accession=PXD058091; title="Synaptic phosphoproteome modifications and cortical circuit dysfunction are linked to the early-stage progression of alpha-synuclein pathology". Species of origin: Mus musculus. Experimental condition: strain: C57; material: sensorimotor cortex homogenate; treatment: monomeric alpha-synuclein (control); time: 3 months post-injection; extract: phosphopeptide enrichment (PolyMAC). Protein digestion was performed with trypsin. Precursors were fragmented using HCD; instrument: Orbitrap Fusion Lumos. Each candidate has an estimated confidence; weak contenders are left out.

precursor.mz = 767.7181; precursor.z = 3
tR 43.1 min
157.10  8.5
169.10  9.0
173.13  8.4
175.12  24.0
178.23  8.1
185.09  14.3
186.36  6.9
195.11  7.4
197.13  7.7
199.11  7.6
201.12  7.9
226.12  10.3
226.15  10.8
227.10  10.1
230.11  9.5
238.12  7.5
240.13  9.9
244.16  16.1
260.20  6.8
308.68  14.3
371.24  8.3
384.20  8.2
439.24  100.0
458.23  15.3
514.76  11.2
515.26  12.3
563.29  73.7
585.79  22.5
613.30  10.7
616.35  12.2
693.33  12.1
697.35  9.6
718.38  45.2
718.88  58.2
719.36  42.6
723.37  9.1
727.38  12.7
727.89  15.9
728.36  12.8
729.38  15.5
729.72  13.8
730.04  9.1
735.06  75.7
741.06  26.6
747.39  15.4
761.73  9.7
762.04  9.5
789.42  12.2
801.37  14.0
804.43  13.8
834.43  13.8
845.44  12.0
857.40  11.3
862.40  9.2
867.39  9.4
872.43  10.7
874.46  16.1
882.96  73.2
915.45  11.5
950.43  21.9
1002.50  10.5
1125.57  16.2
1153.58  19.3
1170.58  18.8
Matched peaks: y1 +R at 175.12, y5 at 616.35, y5²⁺ at 308.68, y8 +PSD at 915.45, y8²⁺ at 458.23, y9 +S at 1002.50, y11 +PA at 1170.58, y11²⁺ at 585.79, y14²⁺ +SSL at 729.38, y16²⁺ +PI at 834.43, y17²⁺ +P at 882.96, y7-NH3 at 801.37, y11-NH3 at 1153.58, y17-NH3²⁺ at 874.46, b4-H3PO4 at 439.24, prec-H3PO4³⁺ at 735.06, prec-H2O³⁺ at 761.73, prec-NH3³⁺ at 762.04, VG internal at 157.10, PA internal at 169.10, IS-CO internal at 173.13, SP internal at 185.09, PP internal at 195.11, IS internal at 201.12
Interpretation: RAQT[Phospho]PPISSLPASPSDEVGRR
How sure: fairly confident, 90%
Mods: phosphorylation on T4; Elemental formula: C93H158N31O35P; Calculated mass: 2300.1274 Da; Explained intensity: 46%; Cleavages seen: 8 of 20; Protein: HECT-type E3 ubiquitin transferase (Herc1, E9PZP8); Position in protein: 2696-2716; Residues the ladder does not order: R1-T4, P6-I7, S8-L10, P11-A12, P14-D16, E17-R20